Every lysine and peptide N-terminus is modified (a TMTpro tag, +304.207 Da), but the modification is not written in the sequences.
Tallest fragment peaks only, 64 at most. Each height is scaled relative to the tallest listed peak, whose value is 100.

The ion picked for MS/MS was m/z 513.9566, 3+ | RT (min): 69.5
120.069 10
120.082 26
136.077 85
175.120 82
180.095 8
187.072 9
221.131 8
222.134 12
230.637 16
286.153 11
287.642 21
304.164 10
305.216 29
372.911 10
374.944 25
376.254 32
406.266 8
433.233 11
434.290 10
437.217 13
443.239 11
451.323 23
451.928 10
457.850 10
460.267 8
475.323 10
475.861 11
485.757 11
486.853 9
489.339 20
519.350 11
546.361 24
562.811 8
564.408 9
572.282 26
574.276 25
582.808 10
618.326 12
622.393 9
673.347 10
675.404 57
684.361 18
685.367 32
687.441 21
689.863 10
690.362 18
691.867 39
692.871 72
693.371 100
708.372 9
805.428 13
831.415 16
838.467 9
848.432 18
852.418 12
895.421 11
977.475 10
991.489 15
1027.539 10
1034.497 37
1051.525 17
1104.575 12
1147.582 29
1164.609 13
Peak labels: 136.08 immonium Y | 175.12 y1 | 187.07 int GE | 230.64 y3(2+) | 286.15 y2-18 | 304.16 y2 | 305.22 tag ion | 376.25 b1 | 433.23 y6(2+) | 443.24 y3-17 | 460.27 y3 | 489.34 b2 | 546.36 b3 | 572.28 y4-17 | 582.81 y9(2+) | 675.40 b4 | 685.37 y5-17 | 838.47 b5 | 848.43 y6-17 | 977.48 y7-17 | 1034.50 y8-17 | 1051.53 y8 | 1147.58 y9-17 | 1164.61 y9
Match: ALGEYLERER
Posterior probability: 99%
Modifications: only the fixed ones
Molecular formula: C61[13C]7H111N17[15N]2O21
Monoisotopic mass: 1538.8377 Da
Precursor error: +6.6 ppm
Backbone bonds with an ion: 8 of 9
Protein match: Cytoplasmic dynein 1 heavy chain 1 (Dync1h1, Q9JHU4)
Residues: 1612-1621
Measured neutral mass: 1538.848 Da
Residues the ladder does not order: L6-E7

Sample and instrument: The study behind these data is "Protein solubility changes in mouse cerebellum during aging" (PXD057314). Organism(s): Mus musculus. The study examines how protein solubility in mouse cerebellum changes with age, profiling soluble and insoluble (insolubilome) tissue fractions. Samples were pooled in one 18-plex TMT set, and each run is one basic pH reverse phase fraction of that pooled mix. The sample: run type: fraction series; material: cerebellum; fraction: 64. Proteins were proteolysed with trypsin. Fragment spectra were generated by HCD and measured on Orbitrap Exploris 480.